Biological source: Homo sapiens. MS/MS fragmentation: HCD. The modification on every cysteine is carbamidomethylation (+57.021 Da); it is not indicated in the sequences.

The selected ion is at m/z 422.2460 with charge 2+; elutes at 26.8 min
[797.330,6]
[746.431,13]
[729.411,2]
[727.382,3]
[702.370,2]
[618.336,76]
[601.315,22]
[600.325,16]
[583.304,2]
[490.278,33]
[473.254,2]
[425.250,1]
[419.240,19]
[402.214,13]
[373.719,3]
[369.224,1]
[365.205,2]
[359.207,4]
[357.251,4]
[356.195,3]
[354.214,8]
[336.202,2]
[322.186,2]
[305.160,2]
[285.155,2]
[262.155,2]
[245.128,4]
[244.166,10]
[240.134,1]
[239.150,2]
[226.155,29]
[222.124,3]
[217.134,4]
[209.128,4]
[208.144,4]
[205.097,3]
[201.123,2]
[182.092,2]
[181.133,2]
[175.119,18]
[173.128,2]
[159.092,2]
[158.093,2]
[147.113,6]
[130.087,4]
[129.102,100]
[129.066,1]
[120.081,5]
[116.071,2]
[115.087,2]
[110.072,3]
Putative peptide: PKQAPFR, probability 0.99
Chemical formula: C39H62N12O9
Monoisotopic mass: 842.4763 Da
From protein: Negative elongation factor A (NELFA, Q9H3P2)
Location: 218-224
Measured neutral mass: 842.477 Da
Residues the ladder does not order: none
Ions assigned: [(120.081, "immonium F"), (158.093, "y1-17"), (175.119, "y1"), (208.144, "b2-18"), (209.128, "b2-17"), (217.134, "internal PF-28"), (226.155, "b2"), (245.128, "internal PF"), (305.160, "y2-17"), (322.186, "y2"), (336.202, "b3-18"), (354.214, "b3"), (365.205, "y6-17^2"), (373.719, "y6^2"), (402.214, "y3-17"), (419.240, "y3"), (425.250, "b4"), (473.254, "y4-17"), (490.278, "y4"), (601.315, "y5-17"), (618.336, "y5"), (729.411, "y6-17"), (746.431, "y6")]